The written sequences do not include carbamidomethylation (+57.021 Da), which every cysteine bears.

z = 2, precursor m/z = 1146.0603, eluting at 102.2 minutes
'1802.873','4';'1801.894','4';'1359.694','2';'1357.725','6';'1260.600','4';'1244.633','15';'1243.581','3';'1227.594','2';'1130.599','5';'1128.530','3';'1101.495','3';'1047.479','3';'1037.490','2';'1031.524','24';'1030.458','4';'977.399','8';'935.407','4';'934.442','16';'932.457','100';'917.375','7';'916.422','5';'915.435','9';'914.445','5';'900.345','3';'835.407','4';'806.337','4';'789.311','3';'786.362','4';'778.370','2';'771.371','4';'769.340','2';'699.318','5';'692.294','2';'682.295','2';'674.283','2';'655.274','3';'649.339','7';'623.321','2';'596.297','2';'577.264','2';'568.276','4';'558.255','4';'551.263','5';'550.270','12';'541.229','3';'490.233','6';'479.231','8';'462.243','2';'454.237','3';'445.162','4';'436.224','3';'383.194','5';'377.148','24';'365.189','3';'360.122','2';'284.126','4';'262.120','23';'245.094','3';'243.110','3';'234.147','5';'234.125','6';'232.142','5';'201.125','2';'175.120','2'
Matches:
1. NFDISDNQINVVPGEVANMSK 99%
Modifications: none; Elemental formula: C97H155N27O35S; Calculated monoisotopic mass: 2290.0900 Da; Mass error: +7.0 ppm; Matched intensity: 75%; Backbone bonds with an ion: 17 of 20; Taxon: Bombyx mori; Residues whose order the peaks leave open: N1-F2, G14-E15, S20-K21
Fragment annotation: [(234.15, "y_2"), (365.19, "y_3"), (479.23, "y_4"), (550.27, "y_5"), (649.34, "y_6"), (835.41, "y_8"), (932.46, "y_9"), (1031.52, "y_10"), (1130.60, "y_11"), (1244.63, "y_12"), (1357.73, "y_13"), (1801.89, "y_17"), (262.12, "b_2"), (377.15, "b_3"), (490.23, "b_4"), (577.26, "b_5"), (692.29, "b_6"), (806.34, "b_7"), (1047.48, "b_9"), (1260.60, "b_11"), (914.45, "y_9-H2O"), (915.44, "y_9-NH3"), (245.09, "b_2-NH3"), (360.12, "b_3-NH3"), (674.28, "b_6-H2O"), (789.31, "b_7-NH3"), (917.38, "b_8-NH3"), (1030.46, "b_9-NH3"), (1243.58, "b_11-NH3"), (234.13, "a_2"), (201.13, "internal IS"), (243.11, "internal NQ"), (284.13, "internal PGE"), (383.19, "internal VPGE"), (568.28, "internal PGEVAN")]

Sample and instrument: The sample was prepared from Bombyx mori. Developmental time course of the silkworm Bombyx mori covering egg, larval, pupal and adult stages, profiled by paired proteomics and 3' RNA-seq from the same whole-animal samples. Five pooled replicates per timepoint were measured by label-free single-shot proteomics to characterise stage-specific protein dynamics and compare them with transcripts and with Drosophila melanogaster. Recorded for this sample: material: whole animal; time: egg, freshly laid (white); stage: egg. Cleavage enzyme: trypsin. The measurements used Orbitrap Exploris 480 as the mass spectrometer and HCD for fragmentation.